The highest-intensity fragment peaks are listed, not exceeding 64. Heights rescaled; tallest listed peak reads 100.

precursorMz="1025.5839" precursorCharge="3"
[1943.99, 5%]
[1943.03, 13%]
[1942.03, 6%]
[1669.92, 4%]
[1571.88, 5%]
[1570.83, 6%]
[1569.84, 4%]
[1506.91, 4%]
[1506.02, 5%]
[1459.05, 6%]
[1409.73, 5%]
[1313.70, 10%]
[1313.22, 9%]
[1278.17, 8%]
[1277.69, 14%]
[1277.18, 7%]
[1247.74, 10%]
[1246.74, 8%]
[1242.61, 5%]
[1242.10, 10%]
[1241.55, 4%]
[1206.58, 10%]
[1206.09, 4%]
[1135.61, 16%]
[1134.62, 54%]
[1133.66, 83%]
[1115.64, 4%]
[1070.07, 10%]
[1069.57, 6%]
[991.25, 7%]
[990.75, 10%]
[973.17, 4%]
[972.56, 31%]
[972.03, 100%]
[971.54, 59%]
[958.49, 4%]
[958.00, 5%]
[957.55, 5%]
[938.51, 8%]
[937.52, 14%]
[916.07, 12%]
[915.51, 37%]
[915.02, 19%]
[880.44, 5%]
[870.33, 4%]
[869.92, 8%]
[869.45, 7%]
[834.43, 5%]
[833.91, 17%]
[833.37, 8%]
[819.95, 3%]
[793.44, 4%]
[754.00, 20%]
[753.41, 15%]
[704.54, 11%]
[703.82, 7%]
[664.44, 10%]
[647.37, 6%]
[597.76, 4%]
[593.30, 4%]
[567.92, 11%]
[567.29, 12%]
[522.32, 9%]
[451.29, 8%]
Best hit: [+304.2071]-DK[+304.2071]QVDVLVC[+57.0215]YLPVGSEAAAK[+304.2071] - confident
Modified residues: a TMTpro tag on the N-terminus, a TMTpro tag on K2, carbamidomethylation on C9 and a TMTpro tag on K20
Elemental formula: C119[13C]21H231N27[15N]6O40S
Monoisotopic mass: 3073.7303 Da
Error: -0.2 ppm
Share of listed intensity explained: 54%
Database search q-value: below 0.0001
From protein: Inositol-1-phosphate synthase (KY5_4044, A0A291QBR0)
Residues: 124-143
Taxon: Streptomyces formicae
Order not fixed by the main ion series: D1-D5, V6-V8, P12-V13
Fragment annotation: b11^2 (972.03), y9 (1133.66), y9 isotope (1134.62), b10^2 (915.02), b9^2 (833.91), b8^2 (753.41), y7 (937.52), b18^2 (1277.69), y9^2 (567.29), b17^2 (1242.10), b16^2 (1206.58), y4 (664.44), b13^2 (1070.07), y2 (522.32), y7 isotope (938.51), y10 (1246.74), y1 (451.29), b11 (1942.03), y6 (880.44), b8 (1506.02), y11 (1409.73), y3 (593.30), y9-H2O (1115.64), y12 (1569.84), y5 (793.44), b5^2 (597.76), b8 isotope (1506.91)

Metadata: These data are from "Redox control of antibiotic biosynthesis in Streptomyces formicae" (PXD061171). The sample comes from Streptomyces formicae. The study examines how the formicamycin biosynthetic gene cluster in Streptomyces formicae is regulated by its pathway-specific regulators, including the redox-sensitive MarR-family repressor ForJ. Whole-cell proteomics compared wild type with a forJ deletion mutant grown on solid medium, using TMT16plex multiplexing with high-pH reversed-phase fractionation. The sample: material: whole-cell biomass; medium: SFM agar; time: 5 days growth. The enzyme used for digestion was trypsin. Mass spectrometer Orbitrap Eclipse, fragmentation CID. Fragment tolerance: 0.5 m/z.